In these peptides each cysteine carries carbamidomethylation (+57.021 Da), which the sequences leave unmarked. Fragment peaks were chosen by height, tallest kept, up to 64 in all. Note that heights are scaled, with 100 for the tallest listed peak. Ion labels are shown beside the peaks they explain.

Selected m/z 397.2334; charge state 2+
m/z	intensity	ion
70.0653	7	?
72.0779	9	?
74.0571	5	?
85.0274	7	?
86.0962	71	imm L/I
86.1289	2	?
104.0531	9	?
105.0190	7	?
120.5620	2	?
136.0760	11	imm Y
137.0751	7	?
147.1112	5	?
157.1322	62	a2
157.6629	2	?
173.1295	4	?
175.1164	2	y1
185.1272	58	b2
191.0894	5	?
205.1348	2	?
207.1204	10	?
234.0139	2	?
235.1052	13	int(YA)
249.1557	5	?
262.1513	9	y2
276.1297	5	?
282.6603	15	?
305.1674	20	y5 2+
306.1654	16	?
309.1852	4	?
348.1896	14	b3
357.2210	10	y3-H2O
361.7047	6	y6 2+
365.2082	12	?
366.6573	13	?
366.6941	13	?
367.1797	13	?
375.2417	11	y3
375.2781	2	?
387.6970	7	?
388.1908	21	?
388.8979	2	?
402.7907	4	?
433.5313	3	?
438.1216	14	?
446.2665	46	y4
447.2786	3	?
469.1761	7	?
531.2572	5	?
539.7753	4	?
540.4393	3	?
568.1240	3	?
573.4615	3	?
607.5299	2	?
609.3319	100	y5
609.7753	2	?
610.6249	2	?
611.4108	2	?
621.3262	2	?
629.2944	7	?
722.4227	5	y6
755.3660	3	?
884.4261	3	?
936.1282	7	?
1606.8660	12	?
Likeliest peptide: ALYALSR (99%)
Chemical formula: C36H60N10O10
Monoisotopic mass: 792.4494 Da
Share of listed intensity explained: 59%
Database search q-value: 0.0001
Measured neutral mass: 792.452 Da
Residues the ladder does not order: none

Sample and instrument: The sample was prepared from Haloferax mediterranei ATCC 33500. Experimental condition: strain: R-4 (ATCC 33500); material: membrane fraction (detergent micelles); genotype: wild type; treatment: anaerobic with 50 mM nitrate (denitrifying); time: 6 days anaerobic incubation; medium: 20% salt water with 0.5% yeast extract; extract: Triton X-100 solubilised membrane proteins; method: reversed-phase peptide LC, positive ESI QTOF, Auto MS/MS. Digestion: trypsin. The experiment used CID for fragmentation.